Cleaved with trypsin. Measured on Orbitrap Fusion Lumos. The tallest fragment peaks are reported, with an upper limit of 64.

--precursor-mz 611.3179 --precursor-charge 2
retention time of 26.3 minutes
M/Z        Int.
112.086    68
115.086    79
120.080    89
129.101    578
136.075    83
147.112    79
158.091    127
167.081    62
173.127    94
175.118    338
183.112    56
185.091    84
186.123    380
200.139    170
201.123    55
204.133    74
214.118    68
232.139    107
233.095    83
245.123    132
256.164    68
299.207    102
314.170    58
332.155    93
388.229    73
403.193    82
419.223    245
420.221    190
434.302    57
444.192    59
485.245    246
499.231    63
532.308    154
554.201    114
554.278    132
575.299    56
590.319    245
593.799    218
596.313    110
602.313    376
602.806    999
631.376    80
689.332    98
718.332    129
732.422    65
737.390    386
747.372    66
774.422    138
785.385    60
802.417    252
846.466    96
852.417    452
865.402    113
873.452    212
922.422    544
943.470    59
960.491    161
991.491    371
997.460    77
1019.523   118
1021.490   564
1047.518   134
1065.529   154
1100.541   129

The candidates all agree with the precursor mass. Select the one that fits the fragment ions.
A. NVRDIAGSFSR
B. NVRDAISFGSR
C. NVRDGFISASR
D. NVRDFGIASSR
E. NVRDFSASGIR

Answer: D, NVRDFGIASSR. Matched b and y ions per candidate: 7 for A, 7 for B, 10 for C, 12 for D and 7 for E.

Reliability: near certain
Marked peaks:
  175.118 y_1
  420.221 y_4
  590.319 y_6
  737.390 y_7
  852.417 y_8
  214.118 b_2
  485.245 b_4
  689.332 b_6
  802.417 b_7
  873.452 b_8
  960.491 b_9
  1047.518 b_10
  158.091 y_1-NH3
  245.123 y_2-NH3
  332.155 y_3-NH3
  403.193 y_4-NH3
  991.491 y_9-NH3
  785.385 b_7-NH3
  186.123 a_2
  774.422 a_7
  1019.523 a_10
  602.313 p-H2O^2+
  602.806 p-NH3^2+
  112.086 imm R-NH3
  120.080 imm F
Another precursor seems to contribute: EMNNTVIGSAGK/2 at m/z 610.80, with y_1 147.112, y_2 204.133, y_5 419.223, y_6 532.308, y_7 631.376, y_8 732.422, y_9 846.466